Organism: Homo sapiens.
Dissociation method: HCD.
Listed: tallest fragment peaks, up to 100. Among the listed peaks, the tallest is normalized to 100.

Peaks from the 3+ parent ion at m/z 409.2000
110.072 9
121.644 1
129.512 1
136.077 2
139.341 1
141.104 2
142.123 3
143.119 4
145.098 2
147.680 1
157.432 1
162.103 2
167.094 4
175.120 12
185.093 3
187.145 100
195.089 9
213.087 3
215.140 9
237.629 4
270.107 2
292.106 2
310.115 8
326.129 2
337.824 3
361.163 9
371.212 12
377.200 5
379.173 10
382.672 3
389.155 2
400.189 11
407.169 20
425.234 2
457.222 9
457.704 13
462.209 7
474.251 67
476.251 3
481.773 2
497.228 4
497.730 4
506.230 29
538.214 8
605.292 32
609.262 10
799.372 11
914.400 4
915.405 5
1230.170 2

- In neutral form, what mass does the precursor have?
  The neutral mass is 1224.578 Da, from (m/z − 1.00728) × 3.

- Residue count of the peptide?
  It has 11 residues.

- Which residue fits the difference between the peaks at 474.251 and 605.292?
  The residue mass of methionine (M) is 131.040, which matches the gap of 131.041.

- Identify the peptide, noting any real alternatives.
  TLPDGHMPAMR
Reliability: 99%

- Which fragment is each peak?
  110.072 → immonium H
167.094 → internal GH-CO
175.120 → y1
185.093 → internal PD-CO
187.145 → a2
195.089 → internal GH
213.087 → internal PD
215.140 → b2
237.629 → y4++
310.115 → internal DGH
326.129 → internal GHM
337.824 → y9+++
377.200 → y3
400.189 → y7++
407.169 → internal PDGH
457.222 → y4-NH3
457.704 → y8++
474.251 → y4
497.228 → y9-H2O++
497.730 → y9-H2O++ M+1
506.230 → y9++
538.214 → internal PDGHM
605.292 → y5
799.372 → y7
914.400 → y8